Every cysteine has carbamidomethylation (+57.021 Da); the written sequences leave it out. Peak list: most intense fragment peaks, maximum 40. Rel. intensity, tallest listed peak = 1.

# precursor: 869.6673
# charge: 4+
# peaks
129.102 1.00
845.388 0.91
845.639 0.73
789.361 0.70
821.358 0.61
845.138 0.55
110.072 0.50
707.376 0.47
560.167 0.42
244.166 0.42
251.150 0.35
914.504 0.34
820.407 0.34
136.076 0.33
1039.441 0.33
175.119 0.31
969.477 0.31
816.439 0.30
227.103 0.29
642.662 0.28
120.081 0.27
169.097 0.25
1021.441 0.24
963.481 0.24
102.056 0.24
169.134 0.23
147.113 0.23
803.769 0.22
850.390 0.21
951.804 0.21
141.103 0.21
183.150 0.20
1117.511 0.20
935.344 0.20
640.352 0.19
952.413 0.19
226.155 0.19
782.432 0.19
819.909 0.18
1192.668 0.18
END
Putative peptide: no peptide assigned
Observed mass: 3474.640 Da

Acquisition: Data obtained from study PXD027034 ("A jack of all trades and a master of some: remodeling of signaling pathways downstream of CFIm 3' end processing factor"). The material is from Homo sapiens. Sample details: material: cultured cells (cell line). Source instrument: Q Exactive HF.